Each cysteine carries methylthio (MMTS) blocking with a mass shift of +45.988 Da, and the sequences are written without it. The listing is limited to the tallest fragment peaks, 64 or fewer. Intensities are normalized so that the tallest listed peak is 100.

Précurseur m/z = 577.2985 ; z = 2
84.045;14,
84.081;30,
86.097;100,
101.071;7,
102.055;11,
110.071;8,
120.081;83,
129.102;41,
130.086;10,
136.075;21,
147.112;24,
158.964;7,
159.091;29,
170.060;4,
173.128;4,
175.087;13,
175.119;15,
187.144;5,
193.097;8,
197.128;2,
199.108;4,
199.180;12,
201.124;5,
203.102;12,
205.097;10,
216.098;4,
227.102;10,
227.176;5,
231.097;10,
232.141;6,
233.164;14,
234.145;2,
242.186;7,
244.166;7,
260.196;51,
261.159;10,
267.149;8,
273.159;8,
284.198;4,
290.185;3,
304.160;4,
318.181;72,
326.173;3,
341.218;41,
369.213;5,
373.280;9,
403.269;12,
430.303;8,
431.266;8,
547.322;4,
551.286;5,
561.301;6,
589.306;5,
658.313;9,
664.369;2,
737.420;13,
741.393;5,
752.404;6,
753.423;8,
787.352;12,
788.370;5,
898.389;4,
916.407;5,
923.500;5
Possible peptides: {"TEWPEGIPPK": "very high, 99%"}
Modified residues: none
Order not shown by the fragments: T1-E2, P4-I7
What each peak is:
| m/z | ion |
|---|---|
| 147.112 | y1+ |
| 244.166 | y2+ |
| 341.218 | y3+ |
| 737.420 | y7+ |
| 369.213 | y7++ |
| 923.500 | y8+ |
| 231.097 | b2+ |
| 129.102 | y1-H2O+ |
| 130.086 | y1-NH3+ |
| 203.102 | a2+ |
| 84.045 | imm. E-H2O |
| 84.081 | imm. K-NH3 |
| 86.097 | imm. L/I |
| 102.055 | imm. E |
| 159.091 | imm. W |

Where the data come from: The sample material stems from Saccharomyces cerevisiae. Conditions of this sample: material: whole cell lysate, affinity pulldown eluate; medium: YPD; time: mid-exponential phase. Proteolysis: trypsin. Instrument for these spectra: Q Exactive.